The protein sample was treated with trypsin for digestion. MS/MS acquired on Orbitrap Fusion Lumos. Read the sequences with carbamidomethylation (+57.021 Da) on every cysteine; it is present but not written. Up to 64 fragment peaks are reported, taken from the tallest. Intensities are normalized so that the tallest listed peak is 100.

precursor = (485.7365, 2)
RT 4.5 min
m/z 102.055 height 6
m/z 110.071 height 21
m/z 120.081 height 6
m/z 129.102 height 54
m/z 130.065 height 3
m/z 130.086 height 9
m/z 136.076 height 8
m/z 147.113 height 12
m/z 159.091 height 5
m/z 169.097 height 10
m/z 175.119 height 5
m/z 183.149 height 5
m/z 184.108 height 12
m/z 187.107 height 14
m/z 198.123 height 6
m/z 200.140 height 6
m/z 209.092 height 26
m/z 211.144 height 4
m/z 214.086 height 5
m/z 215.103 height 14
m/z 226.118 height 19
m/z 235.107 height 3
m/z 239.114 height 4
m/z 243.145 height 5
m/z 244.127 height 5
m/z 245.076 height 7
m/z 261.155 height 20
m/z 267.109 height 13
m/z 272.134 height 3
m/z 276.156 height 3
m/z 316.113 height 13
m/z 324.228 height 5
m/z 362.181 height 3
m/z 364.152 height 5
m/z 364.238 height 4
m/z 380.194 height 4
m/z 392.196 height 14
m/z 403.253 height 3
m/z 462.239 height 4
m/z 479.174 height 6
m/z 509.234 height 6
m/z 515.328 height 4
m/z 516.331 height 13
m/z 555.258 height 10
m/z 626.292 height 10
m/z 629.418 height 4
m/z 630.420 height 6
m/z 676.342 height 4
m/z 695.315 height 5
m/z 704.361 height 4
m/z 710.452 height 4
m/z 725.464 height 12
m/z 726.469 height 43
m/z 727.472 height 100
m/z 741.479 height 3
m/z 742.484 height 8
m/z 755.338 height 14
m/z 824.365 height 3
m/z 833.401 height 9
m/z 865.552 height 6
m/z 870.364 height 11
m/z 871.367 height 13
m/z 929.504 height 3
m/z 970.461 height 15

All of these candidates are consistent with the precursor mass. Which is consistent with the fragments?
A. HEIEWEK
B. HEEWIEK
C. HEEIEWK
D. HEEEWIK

Option A: HEIEWEK. The b and y ion matches total 10 for A, 7 for B, 7 for C and 5 for D.

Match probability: 99%
Peak identities: 129.10 -> y1-H2O | 110.07 -> Imm-H | 970.46 -> precursor | 267.11 -> b2 | 147.11 -> y1 | 833.40 -> y6 | 130.09 -> y1-NH3 | 509.23 -> b4 | 102.06 -> Imm-E | 695.32 -> b5 | 159.09 -> Imm-W | 704.36 -> y5 | 239.11 -> a2 | 462.24 -> y3 | 380.19 -> b3 | 276.16 -> y2 | 824.37 -> b6 | 362.18 -> b3-H2O